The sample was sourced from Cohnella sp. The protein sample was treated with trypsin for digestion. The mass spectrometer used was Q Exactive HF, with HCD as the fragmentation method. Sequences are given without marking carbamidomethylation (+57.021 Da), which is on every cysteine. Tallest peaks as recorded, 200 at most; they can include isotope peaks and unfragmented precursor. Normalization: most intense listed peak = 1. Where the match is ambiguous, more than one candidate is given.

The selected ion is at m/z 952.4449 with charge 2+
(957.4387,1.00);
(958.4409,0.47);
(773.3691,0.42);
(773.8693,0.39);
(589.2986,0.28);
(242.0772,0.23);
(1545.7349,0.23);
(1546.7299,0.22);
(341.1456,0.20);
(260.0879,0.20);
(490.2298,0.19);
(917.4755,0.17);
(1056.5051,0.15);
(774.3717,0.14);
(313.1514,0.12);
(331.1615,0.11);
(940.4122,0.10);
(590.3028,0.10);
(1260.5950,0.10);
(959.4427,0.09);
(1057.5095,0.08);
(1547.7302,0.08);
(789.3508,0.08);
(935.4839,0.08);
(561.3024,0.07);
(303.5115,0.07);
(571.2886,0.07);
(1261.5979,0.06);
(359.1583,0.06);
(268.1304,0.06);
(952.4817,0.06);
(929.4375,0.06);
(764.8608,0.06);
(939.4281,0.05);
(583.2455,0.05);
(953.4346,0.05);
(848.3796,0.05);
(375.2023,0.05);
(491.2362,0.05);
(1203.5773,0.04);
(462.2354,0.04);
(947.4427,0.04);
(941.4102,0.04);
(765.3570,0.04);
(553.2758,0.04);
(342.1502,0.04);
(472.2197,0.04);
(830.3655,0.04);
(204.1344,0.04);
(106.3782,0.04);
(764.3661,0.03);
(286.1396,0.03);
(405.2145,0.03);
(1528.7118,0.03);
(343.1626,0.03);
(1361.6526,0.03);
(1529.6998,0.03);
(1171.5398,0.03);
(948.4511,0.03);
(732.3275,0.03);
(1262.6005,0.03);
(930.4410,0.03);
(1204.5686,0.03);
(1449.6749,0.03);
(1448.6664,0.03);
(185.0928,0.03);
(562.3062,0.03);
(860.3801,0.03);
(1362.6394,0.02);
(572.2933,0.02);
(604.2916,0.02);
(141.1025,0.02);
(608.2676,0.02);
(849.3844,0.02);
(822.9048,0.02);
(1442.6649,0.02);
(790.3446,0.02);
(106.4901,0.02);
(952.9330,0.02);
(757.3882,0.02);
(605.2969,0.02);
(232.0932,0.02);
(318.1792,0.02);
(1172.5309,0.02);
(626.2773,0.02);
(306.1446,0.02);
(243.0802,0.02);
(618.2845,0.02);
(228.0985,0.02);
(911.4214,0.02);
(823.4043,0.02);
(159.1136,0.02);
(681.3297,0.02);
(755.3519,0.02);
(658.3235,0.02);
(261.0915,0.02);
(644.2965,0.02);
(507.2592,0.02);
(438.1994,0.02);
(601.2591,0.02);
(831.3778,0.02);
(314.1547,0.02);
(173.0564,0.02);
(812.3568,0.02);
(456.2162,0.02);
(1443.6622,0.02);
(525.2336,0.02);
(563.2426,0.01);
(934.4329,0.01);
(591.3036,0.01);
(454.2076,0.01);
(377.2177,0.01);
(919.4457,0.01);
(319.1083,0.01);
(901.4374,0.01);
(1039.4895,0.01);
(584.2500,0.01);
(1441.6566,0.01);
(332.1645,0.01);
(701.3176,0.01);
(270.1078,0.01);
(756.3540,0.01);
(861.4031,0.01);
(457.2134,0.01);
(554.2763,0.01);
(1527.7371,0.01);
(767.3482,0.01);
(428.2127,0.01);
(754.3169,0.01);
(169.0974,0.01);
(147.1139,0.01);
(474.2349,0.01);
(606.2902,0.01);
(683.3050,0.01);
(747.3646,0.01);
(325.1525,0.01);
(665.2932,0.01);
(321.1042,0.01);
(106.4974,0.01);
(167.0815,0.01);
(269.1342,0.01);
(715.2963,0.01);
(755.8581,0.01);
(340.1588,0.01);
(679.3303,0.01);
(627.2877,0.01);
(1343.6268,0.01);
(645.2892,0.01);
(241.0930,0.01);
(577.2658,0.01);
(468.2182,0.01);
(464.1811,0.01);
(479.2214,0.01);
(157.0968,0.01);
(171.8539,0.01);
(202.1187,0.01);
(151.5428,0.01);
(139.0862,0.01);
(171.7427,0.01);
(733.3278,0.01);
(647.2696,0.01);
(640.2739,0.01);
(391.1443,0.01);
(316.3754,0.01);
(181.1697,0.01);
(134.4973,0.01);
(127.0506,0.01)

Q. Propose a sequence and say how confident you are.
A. N(deam)GSVPSTGFVPAGNQDGNGK (99%)

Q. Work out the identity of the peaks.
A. 141.1025: int(PA-CO) | 147.1139: y1 | 157.0968: int(PS-CO) | 167.0815: int(PS-H2O) | 169.0974: int(PA) | 173.0564: b2 | 185.0928: int(PS) | 204.1344: y2 | 232.0932: a3 | 242.0772: b3-H2O | 243.0802: b3-H2O 13C | 260.0879: b3 | 261.0915: b3 13C | 268.1304: int(PST-H2O) | 269.1342: int(PST-H2O) 13C | 286.1396: int(PST) | 306.1446: int(TGF) | 318.1792: y3 | 331.1615: a4 | 332.1645: a4 13C | 341.1456: b4-H2O | 342.1502: b4-H2O 13C | 343.1626: int(PSTG) | 359.1583: b4 | 375.2023: y4 | 405.2145: int(TGFV) | 428.2127: a5 | 438.1994: b5-H2O | 456.2162: b5 | 468.2182: int(PAGNQ) | 472.2197: y5-H2O | 479.2214: y10++ | 490.2298: y5 | 491.2362: y5 13C | 525.2336: b6-H2O | 583.2455: int(PAGNQD) | 584.2500: int(PAGNQD) 13C | 589.2986: int(PSTGFV) | 590.3028: int(PSTGFV) 13C | 591.3036: int(PSTGFV) 13C2 | 601.2591: y6-NH3 | 618.2845: y6 | 626.2773: b7-H2O | 644.2965: b7 | 681.3297: y14++ | 683.3050: b8-H2O | 701.3176: b8 | 715.2963: y7-NH3 | 732.3275: y7 | 733.3278: y7 13C | 764.3661: y16-H2O++ | 764.8608: y16-NH3++ | 765.3570: y16-NH3++ 13C | 773.3691: y16++ | 773.8693: y16++ 13C | 774.3717: y16++ 13C2 | 789.3508: y8 | 822.9048: y17++ | 823.4043: y17++ 13C | 830.3655: b9-H2O | 848.3796: b9 | 849.3844: b9 13C | 860.3801: y9 | 929.4375: b10-H2O | 930.4410: b10-H2O 13C | 939.4281: y10-H2O | 940.4122: y10-NH3 | 941.4102: y10-NH3 13C | 947.4427: b10 | 948.4511: b10 13C | 957.4387: y10 | 958.4409: y10 13C | 959.4427: y10 13C2 | 1039.4895: y11-NH3 | 1056.5051: y11 | 1057.5095: y11 13C | 1203.5773: y12 | 1260.5950: y13 | 1261.5979: y13 13C | 1262.6005: y13 13C2 | 1343.6268: y14-H2O | 1361.6526: y14 | 1448.6664: y15 | 1449.6749: y15 13C | 1527.7371: y16-H2O | 1528.7118: y16-NH3 | 1545.7349: y16 | 1546.7299: y16 13C | 1547.7302: y16 13C2

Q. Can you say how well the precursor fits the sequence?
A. The theoretical value, m/z 952.4427, yields a relative error of +2.3 ppm.

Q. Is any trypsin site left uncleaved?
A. No missed cleavages.

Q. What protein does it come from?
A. Peptide ABC transporter substrate-binding protein (KB449_21935, A0ABT6TL90, Cohnella hashimotonis), residues 355 to 374.